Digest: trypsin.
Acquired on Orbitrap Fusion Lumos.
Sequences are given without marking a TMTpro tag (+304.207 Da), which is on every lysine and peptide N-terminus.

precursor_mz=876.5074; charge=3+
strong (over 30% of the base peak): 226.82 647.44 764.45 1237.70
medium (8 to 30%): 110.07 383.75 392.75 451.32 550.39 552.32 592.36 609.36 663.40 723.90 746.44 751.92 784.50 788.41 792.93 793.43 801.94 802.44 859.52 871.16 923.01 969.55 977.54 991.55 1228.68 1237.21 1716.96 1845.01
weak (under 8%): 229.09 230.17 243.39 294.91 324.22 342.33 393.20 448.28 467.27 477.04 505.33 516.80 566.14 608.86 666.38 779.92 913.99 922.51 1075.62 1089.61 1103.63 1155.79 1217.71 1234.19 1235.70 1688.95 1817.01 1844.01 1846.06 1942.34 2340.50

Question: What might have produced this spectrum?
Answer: RNMINVALNNGTLQHPVK, high

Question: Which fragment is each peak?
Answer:
- immonium H, 110.07
- y3 2+, 324.22
- y4 2+, 392.75
- y1, 451.32
- b5 2+, 467.27
- b6 2+, 516.80
- y2, 550.39
- b7 2+, 552.32
- y8 2+, 592.36
- b8 2+, 608.86
- b8 2+ isotope, 609.36
- y3, 647.44
- y4, 784.50
- b12-H2O 2+, 792.93
- b12-H2O 2+ isotope, 793.43
- b12 2+, 801.94
- b12 2+ isotope, 802.44
- b14-NH3 2+, 913.99
- b14 2+, 922.51
- b7, 1103.63
- b14, 1844.01
- b14 isotope, 1845.01

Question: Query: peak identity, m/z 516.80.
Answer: The identity of the m/z 516.80 peak is b6 2+: the first 6 residues (RNMINV), charge 2+.

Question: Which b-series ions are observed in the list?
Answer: b5, b6, b7, b8, b12 and b14.